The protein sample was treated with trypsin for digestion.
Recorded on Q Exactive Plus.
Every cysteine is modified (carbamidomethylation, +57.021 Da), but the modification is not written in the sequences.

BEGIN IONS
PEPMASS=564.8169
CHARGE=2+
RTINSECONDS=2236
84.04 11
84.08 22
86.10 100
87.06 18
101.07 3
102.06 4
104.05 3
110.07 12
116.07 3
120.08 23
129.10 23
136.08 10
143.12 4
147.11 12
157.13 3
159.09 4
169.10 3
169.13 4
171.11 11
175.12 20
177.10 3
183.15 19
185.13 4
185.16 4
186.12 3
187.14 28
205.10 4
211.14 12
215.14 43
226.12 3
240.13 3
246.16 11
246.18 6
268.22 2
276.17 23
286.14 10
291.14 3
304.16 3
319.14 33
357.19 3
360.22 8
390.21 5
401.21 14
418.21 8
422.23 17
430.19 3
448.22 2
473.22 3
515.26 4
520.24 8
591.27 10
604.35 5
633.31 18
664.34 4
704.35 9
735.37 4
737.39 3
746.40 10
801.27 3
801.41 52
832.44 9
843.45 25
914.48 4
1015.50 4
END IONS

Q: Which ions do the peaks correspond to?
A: 175.12 y1, 304.16 y2, 591.27 y5, 704.35 y6, 801.41 y7, 401.21 y7^2, 914.48 y8, 215.14 b2, 187.14 a2, 84.04 Imm-E-18, 86.10 Imm-L/I, 102.06 Imm-E

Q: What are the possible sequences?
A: TLIPLSAEER
Confidence: 98%
Also possible: none in contention